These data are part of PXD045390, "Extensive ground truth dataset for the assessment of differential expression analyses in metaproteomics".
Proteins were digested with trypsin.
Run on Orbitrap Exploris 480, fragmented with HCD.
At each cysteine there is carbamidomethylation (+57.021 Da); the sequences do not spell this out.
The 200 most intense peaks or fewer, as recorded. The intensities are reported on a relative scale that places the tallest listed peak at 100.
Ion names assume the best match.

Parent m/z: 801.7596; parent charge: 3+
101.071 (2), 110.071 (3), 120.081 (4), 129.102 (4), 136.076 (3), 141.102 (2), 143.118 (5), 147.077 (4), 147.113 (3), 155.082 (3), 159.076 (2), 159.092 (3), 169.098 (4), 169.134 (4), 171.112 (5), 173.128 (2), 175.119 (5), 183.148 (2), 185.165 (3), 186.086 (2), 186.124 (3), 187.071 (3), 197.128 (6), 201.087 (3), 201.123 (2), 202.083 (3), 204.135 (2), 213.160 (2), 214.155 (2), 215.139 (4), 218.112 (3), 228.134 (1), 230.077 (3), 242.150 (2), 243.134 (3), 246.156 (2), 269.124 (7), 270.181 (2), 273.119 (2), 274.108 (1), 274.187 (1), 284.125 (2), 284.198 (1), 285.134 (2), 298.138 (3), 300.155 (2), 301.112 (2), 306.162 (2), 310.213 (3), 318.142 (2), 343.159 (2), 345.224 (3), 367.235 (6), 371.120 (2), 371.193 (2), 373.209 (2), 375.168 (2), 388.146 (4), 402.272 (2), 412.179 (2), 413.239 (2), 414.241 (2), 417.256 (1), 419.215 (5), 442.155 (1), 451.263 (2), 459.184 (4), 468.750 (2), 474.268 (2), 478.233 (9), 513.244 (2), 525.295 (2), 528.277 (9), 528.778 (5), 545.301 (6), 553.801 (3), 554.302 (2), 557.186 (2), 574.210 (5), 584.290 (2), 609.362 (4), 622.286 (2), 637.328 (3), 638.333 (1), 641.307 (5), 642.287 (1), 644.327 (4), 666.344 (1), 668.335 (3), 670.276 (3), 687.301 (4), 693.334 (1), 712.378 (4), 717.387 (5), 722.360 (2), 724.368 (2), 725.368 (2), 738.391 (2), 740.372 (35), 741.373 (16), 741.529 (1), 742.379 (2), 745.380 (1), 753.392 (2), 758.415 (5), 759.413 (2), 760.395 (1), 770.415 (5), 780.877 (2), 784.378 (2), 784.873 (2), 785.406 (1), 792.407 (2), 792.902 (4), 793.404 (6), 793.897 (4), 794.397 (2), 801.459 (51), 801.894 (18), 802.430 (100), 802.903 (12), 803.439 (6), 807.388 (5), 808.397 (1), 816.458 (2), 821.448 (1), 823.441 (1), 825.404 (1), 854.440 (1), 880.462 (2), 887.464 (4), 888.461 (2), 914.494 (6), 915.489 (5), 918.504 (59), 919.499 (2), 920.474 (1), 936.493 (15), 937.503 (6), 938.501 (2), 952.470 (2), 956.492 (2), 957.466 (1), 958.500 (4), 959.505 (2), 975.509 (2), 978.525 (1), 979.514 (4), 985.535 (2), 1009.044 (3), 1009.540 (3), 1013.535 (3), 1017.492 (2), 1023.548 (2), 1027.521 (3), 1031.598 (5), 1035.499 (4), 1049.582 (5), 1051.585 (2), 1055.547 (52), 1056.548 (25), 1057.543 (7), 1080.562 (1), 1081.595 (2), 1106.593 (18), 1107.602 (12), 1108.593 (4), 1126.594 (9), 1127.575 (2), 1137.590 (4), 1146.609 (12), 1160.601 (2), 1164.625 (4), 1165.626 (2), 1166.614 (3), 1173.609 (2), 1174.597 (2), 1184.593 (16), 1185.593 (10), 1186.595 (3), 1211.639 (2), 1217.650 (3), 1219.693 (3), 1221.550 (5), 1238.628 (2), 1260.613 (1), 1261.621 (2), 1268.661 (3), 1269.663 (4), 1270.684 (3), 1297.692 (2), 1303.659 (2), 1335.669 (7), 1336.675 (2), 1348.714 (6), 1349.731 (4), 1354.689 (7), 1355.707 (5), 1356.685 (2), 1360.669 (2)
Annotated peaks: y1+ = 175.12, y2+ = 246.16, y3+ = 345.22, y4+ = 474.27, y5+ = 545.30, y7+ = 758.42, y8+ = 887.46, y9+ = 958.50, y10+ = 1055.55, y10++ = 528.28, y11+ = 1184.59, y12+ = 1297.69, y13+ = 1354.69, b2+ = 285.13, b4+ = 513.24, b5+ = 584.29, b6+ = 641.31, b7+ = 740.37, b8++ = 419.22, b9+ = 936.49, b9++ = 468.75, b10+ = 1049.58, b10++ = 525.30, b11+ = 1106.59, b11++ = 553.80, b12+ = 1219.69, b13+ = 1348.71, b16++ = 823.44, b17++ = 880.46, y7-NH3++ = 371.19, b7-H2O+ = 722.36, b19-H2O++ = 956.49, a7+ = 712.38, int AGV = 228.13, int VLG = 270.18, int LGI = 284.20, int EPA = 298.14, int VEA = 300.16, int PVL = 310.21, int ENV = 343.16, int PVLG = 367.24, int PAEN = 412.18, int LGIE = 413.24, int PVLGIE = 609.36, H immonium = 110.07, F immonium = 120.08, y10++ isotope = 528.78, b11++ isotope = 554.30, b7+ isotope = 741.37, b7+ 2nd isotope = 742.38, y7+ isotope = 759.41, y8+ isotope = 888.46, b9+ isotope = 937.50, b9+ 2nd isotope = 938.50, y9+ isotope = 959.51, y10+ isotope = 1056.55, y10+ 2nd isotope = 1057.54, b11+ isotope = 1107.60, y11+ isotope = 1185.59, y11+ 2nd isotope = 1186.60
Rank 1: HFVEAGVPVLGIEPAENVAEVAR
P(correct): 0.99
Alternative assignments: -
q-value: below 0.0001; Measured neutral mass: 2402.257 Da; Order taken from the database: H1-F2, V3-E4